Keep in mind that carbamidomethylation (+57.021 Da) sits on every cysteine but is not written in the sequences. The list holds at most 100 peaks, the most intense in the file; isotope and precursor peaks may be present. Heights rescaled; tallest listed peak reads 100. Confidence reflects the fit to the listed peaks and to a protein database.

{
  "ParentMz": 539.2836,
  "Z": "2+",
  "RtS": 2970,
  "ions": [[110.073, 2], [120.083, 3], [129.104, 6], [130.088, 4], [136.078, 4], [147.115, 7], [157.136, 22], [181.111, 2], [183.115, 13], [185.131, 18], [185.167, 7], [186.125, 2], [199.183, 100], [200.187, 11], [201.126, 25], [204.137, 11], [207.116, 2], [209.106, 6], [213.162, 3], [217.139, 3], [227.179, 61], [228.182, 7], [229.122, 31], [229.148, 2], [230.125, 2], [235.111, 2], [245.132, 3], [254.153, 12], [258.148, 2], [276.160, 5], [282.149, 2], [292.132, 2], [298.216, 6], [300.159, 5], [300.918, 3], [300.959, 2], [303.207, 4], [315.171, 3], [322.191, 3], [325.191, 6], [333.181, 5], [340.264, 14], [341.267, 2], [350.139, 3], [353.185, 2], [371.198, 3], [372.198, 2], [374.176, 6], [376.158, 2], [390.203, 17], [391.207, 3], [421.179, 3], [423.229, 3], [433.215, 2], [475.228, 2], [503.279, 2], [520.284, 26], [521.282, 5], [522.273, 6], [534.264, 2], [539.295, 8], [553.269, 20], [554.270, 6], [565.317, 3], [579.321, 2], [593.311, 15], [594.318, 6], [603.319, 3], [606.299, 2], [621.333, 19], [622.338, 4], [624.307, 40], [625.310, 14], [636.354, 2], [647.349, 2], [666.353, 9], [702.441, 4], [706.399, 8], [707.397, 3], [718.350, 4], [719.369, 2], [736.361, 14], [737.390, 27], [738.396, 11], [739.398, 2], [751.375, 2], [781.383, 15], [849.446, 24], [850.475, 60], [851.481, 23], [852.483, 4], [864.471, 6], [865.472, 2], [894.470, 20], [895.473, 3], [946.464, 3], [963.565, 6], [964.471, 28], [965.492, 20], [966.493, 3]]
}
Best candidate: IDLDTPFEK 99%
Formula: C49H76N10O17
Precursor mass error: +12.7 ppm
Cleavages seen: 8 of 8
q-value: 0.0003
Protein: UvrABC system protein A (uvrA, A0A2R7ZYT8)
Organism: Carnobacterium divergens
Neutral mass: 1076.553 Da
Order not fixed by the main ion series: none
Matched peaks: 120.08 is imm. F, 129.10 is y1-H2O, 130.09 is y1-NH3, 147.12 is y1, 201.13 is a2, 229.12 is b2, 230.13 is b2 isotope, 258.15 is y2-H2O, 276.16 is y2, 374.18 is internal PFE, 423.23 is y3, 475.23 is internal TPFE, 520.28 is y4, 603.32 is y5-H2O, 621.33 is y5, 622.34 is y5 isotope, 718.35 is y6-H2O, 736.36 is y6, 849.45 is y7, 946.46 is y8-H2O, 964.47 is y8
Likely co-fragmented peptide: IILIAYGEGK, charge 2, m/z 538.83; its peaks: 204.14 is y2, 227.18 is b2, 333.18 is y3, 340.26 is b3, 390.20 is y4, 553.27 is y5, 624.31 is y6, 737.39 is y7, 850.48 is y8, 963.57 is y9

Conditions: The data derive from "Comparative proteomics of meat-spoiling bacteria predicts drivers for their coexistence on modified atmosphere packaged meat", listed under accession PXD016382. Sample details: material: bacterial cells; medium: meat simulation medium; time: exponential growth phase. The protease used was trypsin. Instrument = Q Exactive HF-X; fragmentation = HCD.